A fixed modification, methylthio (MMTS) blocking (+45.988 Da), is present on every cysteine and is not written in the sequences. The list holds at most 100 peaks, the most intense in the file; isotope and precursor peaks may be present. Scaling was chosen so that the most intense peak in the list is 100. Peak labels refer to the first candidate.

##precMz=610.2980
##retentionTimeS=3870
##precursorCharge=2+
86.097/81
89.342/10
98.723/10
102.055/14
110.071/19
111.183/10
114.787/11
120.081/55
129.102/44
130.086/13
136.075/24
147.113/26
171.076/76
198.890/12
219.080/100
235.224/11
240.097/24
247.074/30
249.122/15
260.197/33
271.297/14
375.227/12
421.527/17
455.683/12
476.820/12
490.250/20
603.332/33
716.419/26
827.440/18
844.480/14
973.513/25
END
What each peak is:
| m/z | ion |
|---|---|
| 147.113 | y(1)+ +K |
| 260.197 | y(2)+ +L |
| 375.227 | y(3)+ +D |
| 490.250 | y(4)+ +D |
| 603.332 | y(5)+ +I |
| 716.419 | y(6)+ +I |
| 844.480 | y(7)+ +Q |
| 973.513 | y(8)+ +E |
| 247.074 | b(2)+ +DM |
| 129.102 | y(1)-H2O+ |
| 130.086 | y(1)-NH3+ |
| 219.080 | a(2)+ |
| 86.097 | imm(L/I) |
| 102.055 | imm(E) |
First choice: DMEQIIDDLK, secure
Chemical formula: C51H86N12O20S
Precursor error: +1.0 ppm
Explained intensity: 57%
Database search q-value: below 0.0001
Protein match: LOW QUALITY PROTEIN: NADH dehydrogenase [ubiquinone] flavoprotein 2, mitochondrial (LOC103522054, A0A3Q0JN59)
Protein's organism: Diaphorina citri

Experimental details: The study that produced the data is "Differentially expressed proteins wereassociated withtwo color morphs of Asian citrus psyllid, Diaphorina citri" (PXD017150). The biological material was derived from Diaphorina citri. The peptides result from digestion with trypsin. Source instrument: Q Exactive.